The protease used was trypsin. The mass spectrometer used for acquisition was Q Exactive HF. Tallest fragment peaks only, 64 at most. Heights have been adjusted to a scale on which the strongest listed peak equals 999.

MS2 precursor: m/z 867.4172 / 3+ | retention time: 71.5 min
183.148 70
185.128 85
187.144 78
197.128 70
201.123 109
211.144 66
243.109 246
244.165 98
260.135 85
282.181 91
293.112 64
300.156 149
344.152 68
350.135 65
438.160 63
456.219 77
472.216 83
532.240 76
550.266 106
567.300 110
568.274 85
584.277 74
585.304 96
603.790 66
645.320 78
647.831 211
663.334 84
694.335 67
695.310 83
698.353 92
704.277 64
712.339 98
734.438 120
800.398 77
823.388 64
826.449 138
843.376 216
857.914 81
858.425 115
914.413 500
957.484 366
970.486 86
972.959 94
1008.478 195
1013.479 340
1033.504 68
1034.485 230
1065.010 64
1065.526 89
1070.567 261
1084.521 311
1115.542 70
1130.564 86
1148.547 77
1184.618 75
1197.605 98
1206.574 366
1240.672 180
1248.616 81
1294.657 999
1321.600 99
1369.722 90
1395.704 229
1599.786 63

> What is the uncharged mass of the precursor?
Mass (neutral) 2599.230 Da, computed as (m/z − 1.00728) × 3.

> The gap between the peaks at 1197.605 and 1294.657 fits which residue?
The match is proline (P): gap 97.052, residue mass 97.053.

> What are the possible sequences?
GANQTLATEDGFTPLAVAMQQGHDK (very high, 99%)

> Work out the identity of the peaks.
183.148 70 int PL-CO
185.128 85 n/a
187.144 78 n/a
197.128 70 n/a
201.123 109 n/a
211.144 66 int PL
243.109 246 b3
244.165 98 n/a
260.135 85 n/a
282.181 91 int PLA
293.112 64 n/a
300.156 149 n/a
344.152 68 n/a
350.135 65 n/a
438.160 63 n/a
456.219 77 y4
472.216 83 b5
532.240 76 n/a
550.266 106 n/a
567.300 110 n/a
568.274 85 b6-NH3
584.277 74 y5
585.304 96 b6
603.790 66 n/a
645.320 78 n/a
647.831 211 y12²⁺
663.334 84 n/a
694.335 67 n/a
695.310 83 y6-NH3
698.353 92 y13²⁺
704.277 64 n/a
712.339 98 y6
734.438 120 n/a
800.398 77 y15²⁺
823.388 64 n/a
826.449 138 n/a
843.376 216 y7
857.914 81 y16²⁺
858.425 115 n/a
914.413 500 y8
957.484 366 n/a
970.486 86 n/a
972.959 94 y18²⁺
1008.478 195 y19²⁺
1013.479 340 y9
1033.504 68 n/a
1034.485 230 n/a
1065.010 64 y20²⁺
1065.526 89 n/a
1070.567 261 n/a
1084.521 311 y10
1115.542 70 y21²⁺
1130.564 86 n/a
1148.547 77 n/a
1184.618 75 n/a
1197.605 98 y11
1206.574 366 n/a
1240.672 180 n/a
1248.616 81 n/a
1294.657 999 y12
1321.600 99 n/a
1369.722 90 n/a
1395.704 229 y13
1599.786 63 y15
Probably co-isolated: ALDLDPTNAEALDGYR, 2+, precursor 867.42. Ions: 185.128 = b2, 300.156 = b3, 823.388 = y7, 1206.574 = y11, 1321.600 = y12